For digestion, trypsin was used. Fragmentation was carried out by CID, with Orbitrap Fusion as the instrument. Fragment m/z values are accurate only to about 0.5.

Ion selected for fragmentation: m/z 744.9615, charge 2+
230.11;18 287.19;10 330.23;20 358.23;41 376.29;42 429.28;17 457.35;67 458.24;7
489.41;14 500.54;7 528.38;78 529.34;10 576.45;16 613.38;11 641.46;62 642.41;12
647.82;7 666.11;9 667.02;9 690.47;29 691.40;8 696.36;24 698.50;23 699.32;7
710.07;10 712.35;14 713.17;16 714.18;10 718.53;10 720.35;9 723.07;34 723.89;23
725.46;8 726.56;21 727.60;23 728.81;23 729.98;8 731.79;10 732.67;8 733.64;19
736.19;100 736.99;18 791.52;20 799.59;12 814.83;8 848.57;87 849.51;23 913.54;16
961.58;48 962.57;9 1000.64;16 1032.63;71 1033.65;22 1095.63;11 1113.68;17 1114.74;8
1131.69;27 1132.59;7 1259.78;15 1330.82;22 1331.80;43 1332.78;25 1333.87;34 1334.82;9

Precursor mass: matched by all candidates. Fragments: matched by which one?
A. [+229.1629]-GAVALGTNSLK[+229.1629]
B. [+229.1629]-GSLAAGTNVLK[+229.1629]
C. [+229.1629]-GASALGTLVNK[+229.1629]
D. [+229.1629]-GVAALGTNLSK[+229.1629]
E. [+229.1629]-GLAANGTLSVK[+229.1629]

(A)
b and y ions that find a matching peak: 19 for A, 5 for B, 5 for C, 15 for D and 5 for E.

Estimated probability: 0.99
Labelled peaks: [(376.29, "y1"), (489.41, "y2"), (576.45, "y3"), (690.47, "y4"), (791.52, "y5"), (848.57, "y6"), (961.58, "y7"), (1032.63, "y8"), (1131.69, "y9"), (287.19, "b1"), (358.23, "b2"), (457.35, "b3"), (528.38, "b4"), (641.46, "b5"), (698.50, "b6"), (799.59, "b7"), (913.54, "b8"), (1000.64, "b9"), (1113.68, "b10"), (1095.63, "b10-H2O"), (330.23, "a2"), (429.28, "a3"), (500.54, "a4"), (736.19, "p-H2O++"), (458.24, "b3 iso1"), (529.34, "b4 iso1"), (642.41, "b5 iso1"), (691.40, "y4 iso1"), (699.32, "b6 iso1"), (849.51, "y6 iso1"), (962.57, "y7 iso1"), (1033.65, "y8 iso1"), (1132.59, "y9 iso1")]